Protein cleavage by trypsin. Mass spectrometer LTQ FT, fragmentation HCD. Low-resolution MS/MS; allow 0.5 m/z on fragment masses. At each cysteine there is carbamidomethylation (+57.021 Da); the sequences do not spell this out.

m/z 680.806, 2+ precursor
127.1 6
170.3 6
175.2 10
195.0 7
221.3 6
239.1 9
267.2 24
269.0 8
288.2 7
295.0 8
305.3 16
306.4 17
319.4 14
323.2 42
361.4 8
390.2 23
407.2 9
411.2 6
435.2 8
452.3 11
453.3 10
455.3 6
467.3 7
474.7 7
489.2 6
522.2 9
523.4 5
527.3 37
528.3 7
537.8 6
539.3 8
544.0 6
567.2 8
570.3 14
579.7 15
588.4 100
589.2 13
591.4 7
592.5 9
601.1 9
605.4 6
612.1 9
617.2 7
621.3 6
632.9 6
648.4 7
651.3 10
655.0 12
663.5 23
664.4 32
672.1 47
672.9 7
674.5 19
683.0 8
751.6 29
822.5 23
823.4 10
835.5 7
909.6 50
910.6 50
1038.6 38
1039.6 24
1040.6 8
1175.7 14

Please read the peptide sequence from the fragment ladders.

The precursor at m/z 680.806, charge 2+, has a neutral mass of 1359.597 Da.

Series: y; read from: C-terminus; start: water plus a proton (19.018):
y1 175.2: +156.2 = R
y3 319.4: +144.2 = a mass that would fit G + S
y4 390.2: +70.8 = A
y5 527.3: +137.1 = H
y6 664.4: +137.1 = H
y7 751.6: +87.2 = S
y8 822.5: +70.9 = A
y9 909.6: +87.1 = S
y10 1038.6: +129.0 = E
y11 1175.7: +137.1 = H
Final y -> MH+: 184.9 = a mass that would fit A + N, or G + K/Q

From the N-terminus, the b series, with one proton (1.007) as its origin:
b? 323.2: +322.2 = an unread stretch
b? 452.3: +129.1 = E
b? 539.3: +87.0 = S

The steps fix [184.9]HESASHHA[144.2]R, where a mass stands for residues that they leave open.

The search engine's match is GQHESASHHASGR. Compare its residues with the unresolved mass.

184.9: GQ, 185.080 by calculation
144.2: SG, 144.053 by calculation
The whole peptide comes to 1359.603 Da, against 1359.597 measured.

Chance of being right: 99%
Interpreted peaks:
175.2: y1
319.4: y3
390.2: y4
527.3: y5
664.4: y6
751.6: y7
822.5: y8
909.6: y9
455.3: y9^2+
1038.6: y10
1175.7: y11
588.4: y11^2+
323.2: b3
452.3: b4
539.3: b5
305.3: b3-18
435.2: b4-17
522.2: b5-17
672.1: prec-18^2+
528.3: y5 isotope
823.4: y8 isotope
1039.6: y10 isotope